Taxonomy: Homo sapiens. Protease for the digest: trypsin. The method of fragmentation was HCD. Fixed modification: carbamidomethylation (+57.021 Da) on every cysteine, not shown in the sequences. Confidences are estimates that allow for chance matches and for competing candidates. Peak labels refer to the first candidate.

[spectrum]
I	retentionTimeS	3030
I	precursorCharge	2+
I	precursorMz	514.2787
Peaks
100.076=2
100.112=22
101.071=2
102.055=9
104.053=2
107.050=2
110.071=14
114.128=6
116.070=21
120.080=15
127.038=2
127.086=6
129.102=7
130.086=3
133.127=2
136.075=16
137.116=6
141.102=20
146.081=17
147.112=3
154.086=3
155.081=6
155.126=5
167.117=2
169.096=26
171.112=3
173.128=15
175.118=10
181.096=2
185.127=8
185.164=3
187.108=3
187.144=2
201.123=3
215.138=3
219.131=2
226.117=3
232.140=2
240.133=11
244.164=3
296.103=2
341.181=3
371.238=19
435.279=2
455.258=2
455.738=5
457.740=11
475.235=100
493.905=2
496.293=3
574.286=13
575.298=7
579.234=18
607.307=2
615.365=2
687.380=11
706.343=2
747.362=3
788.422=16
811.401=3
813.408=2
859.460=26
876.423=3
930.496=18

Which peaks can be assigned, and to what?
175.118 = y1 | 232.140 = y2 | 574.286 = y5 | 687.380 = y6 | 788.422 = y7 | 859.460 = y8 | 930.496 = y9 | 169.096 = b2 | 240.133 = b3 | 341.181 = b4 | 141.102 = a2 | 187.144 = int. TL-CO | 215.138 = int. TL | 102.055 = imm. E

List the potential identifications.
  PAATLVNEGR [0.99]

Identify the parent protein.
Protein mono-ADP-ribosyltransferase PARP14 (PARP14, Q460N5), residues 368 to 377.